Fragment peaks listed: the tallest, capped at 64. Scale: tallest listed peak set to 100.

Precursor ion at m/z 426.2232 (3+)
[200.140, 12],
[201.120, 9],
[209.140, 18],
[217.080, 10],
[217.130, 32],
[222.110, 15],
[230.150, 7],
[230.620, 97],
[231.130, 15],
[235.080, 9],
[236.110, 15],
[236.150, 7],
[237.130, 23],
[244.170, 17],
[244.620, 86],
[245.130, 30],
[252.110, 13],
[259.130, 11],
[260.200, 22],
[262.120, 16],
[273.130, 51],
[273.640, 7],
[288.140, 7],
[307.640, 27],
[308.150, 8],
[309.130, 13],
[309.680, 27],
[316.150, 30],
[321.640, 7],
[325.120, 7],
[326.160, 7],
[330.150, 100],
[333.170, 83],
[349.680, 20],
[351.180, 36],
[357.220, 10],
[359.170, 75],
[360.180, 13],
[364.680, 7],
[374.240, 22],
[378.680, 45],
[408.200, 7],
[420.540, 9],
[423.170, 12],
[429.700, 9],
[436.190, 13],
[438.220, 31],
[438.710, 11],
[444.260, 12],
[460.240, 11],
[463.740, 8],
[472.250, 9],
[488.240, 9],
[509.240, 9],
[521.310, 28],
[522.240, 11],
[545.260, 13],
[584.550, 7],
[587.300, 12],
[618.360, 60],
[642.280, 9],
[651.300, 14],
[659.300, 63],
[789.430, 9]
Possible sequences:
- HVNHGNPFNLK - very strong, 99%
Modified residues: none; Elemental formula: C57H85N19O15; Precursor mass error: +0.4 ppm; Organism: Rattus norvegicus; Measured neutral mass: 1275.648 Da; Order not fixed by the main ion series: H1-V2, L10-K11
Peaks accounted for: 209.140 is a2 | 236.110 is b4-NH3^2+ | 237.130 is b2 | 244.620 is b4^2+ | 245.130 is int(PF) | 252.110 is int(NH) | 260.200 is y2 | 262.120 is int(FN) | 273.130 is b5^2+ | 309.130 is int(NHG) | 309.680 is y5^2+ | 321.640 is b6-NH3^2+ | 330.150 is b6^2+ | 333.170 is b3-H2O | 351.180 is b3 | 357.220 is y3-NH3 | 359.170 is int(NPF) | 374.240 is y3 | 378.680 is b7^2+ | 408.200 is int(VNHG) | 420.540 is p-NH3^3+ | 423.170 is int(NHGN) | 460.240 is a4 | 463.740 is y8^2+ | 488.240 is b4 | 509.240 is b9^2+ | 521.310 is y4 | 545.260 is b5 | 618.360 is y5 | 642.280 is b6-NH3 | 659.300 is b6 | 789.430 is y7

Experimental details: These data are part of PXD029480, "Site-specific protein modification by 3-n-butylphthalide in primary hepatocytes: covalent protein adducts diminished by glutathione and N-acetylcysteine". The analysed material came from Rattus norvegicus. The study compares the hepatotoxicity of 3-n-butylphthalide and its major metabolites in primary human and rat hepatocytes, and maps covalent protein adducts formed by the reactive metabolite 3-OH-NBP. It also tests whether glutathione or N-acetylcysteine reduces these adducts. The single deposited run appears to be a control sample from rat hepatocytes. The digestion used trypsin. Instrument: Q Exactive HF-X.